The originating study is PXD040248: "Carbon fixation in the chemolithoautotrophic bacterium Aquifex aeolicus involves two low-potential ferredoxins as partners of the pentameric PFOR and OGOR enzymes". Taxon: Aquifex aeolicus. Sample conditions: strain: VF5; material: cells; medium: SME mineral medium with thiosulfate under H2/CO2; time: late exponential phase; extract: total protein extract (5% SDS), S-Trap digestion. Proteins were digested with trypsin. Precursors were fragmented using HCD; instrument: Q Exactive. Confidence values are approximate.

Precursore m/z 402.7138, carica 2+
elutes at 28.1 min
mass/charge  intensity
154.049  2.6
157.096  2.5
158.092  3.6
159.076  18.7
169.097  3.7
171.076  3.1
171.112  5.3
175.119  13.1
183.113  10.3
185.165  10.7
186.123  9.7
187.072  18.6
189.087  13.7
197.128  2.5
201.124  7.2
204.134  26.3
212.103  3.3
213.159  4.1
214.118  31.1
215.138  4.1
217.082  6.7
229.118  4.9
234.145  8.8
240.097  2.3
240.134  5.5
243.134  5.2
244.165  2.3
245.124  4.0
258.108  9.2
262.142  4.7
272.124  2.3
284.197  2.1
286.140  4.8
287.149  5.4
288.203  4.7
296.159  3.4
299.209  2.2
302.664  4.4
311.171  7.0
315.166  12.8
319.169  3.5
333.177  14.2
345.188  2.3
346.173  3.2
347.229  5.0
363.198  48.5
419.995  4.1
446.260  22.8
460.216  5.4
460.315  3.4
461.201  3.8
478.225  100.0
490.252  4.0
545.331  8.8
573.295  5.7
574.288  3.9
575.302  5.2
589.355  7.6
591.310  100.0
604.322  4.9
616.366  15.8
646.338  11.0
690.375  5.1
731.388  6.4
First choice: GGVIDTSR [99%]
Mods: none
Molecular formula: C32H57N11O13
Calculated monoisotopic mass: 803.4137 Da
Precursor error: -0.8 ppm
Share of listed intensity explained: 57%
Bonds covered: 5 of 7
Protein: Enoyl-[acyl-carrier-protein] reductase [NADH] FabI (fabI, O67505)
Protein's organism: Aquifex aeolicus
Observed mass: 803.413 Da
Order taken from the database: T6-S7
Marked peaks:
y5: 591.310
y4: 478.225
y3: 363.198
b3: 214.118
int(TS): 189.087
y1: 175.119
int(VI-CO): 185.165
a3: 186.123
int(ID-CO): 201.124
int(DT): 217.082
y5-H2O: 573.295
y4-H2O: 460.216
y6: 690.375
int(ID): 229.118
int(VI): 213.159
y2-NH3: 245.124
y5-NH3: 574.288
y4-NH3: 461.201
y1-NH3: 158.092
y5^2+: 296.159
y3-NH3: 346.173
int(TS-H2O): 171.076
int(GV): 157.096
y3-H2O: 345.188